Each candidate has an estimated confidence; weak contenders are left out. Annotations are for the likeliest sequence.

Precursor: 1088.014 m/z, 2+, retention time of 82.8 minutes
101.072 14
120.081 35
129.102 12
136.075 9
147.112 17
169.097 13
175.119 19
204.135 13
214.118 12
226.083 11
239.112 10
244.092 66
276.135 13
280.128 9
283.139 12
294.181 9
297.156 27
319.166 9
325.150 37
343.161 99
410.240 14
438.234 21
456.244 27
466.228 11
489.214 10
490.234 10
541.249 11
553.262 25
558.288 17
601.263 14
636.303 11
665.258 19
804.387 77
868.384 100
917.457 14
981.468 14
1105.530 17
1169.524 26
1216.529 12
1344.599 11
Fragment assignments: 147.112 y1 +K | 204.135 y2 +G | 466.228 y4 +FD | 553.262 y5 +S | 868.384 y8 +PAM(ox) | 981.468 y9 +L | 1169.524 y11 +GM | 244.092 b2 +EN | 343.161 b3 +V | 456.244 b4 +I | 129.102 y1-H2O | 804.387 y8-CH4SO | 1105.530 y11-CH4SO | 226.083 b2-H2O | 325.150 b3-H2O | 438.234 b4-H2O | 169.097 int PA | 214.118 int NV | 276.135 int FQ | 665.258 int PAM(ox)SFD | 101.072 immonium Q | 120.081 immonium F
Potential peptides:
1. ENVIFFQQGMLPAM(ox)SFDGK [almost certain, 99%]
Modified residues: oxidation on M14; Formula: C98H147N23O29S2; Calculated monoisotopic mass: 2174.0176 Da; Share of listed intensity explained: 75%; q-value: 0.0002; Species: Homo sapiens; Precursor neutral mass: 2174.013 Da; Order not shown by the fragments: E1-N2, F5-Q8, G9-M10, P12-M14, F16-D17

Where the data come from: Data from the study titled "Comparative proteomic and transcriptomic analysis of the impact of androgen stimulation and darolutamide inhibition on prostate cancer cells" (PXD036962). The sample was taken from Homo sapiens. Conditions of this sample: strain: VCaP; material: prostate cancer cell line. Protease for the digest: trypsin. Acquisition details: instrument Q Exactive Plus, fragmentation HCD.